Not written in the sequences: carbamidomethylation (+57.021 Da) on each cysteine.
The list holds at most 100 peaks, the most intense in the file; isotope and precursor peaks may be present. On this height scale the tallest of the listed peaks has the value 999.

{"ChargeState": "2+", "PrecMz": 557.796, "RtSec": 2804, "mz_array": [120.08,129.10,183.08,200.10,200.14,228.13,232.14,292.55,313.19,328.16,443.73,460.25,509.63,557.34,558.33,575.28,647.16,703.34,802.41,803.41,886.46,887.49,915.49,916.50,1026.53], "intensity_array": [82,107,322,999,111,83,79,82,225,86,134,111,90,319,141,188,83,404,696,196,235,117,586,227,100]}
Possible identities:
  AQIVQDVEGR: 99%
Explained intensity: 71% | Measured neutral mass: 1113.577 Da
Peak labels: b2 200.10; y7 802.41; y8 915.49; y6 703.34; b2-NH3 183.08; b3 313.19; y7 isotope 803.41; y5 575.28; y4 460.25; int. VQ-CO 200.14; y9-NH3 1026.53; int. VQ 228.13; y2 232.14

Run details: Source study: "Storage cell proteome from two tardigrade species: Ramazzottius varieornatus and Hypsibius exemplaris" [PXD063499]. The study's record names Ramazzottius varieornatus and Hypsibius exemplaris. Experimental condition: material: storage cells; treatment: starved 48 h. The protease here was trypsin. Instrument = Orbitrap Exploris 480; fragmentation = HCD.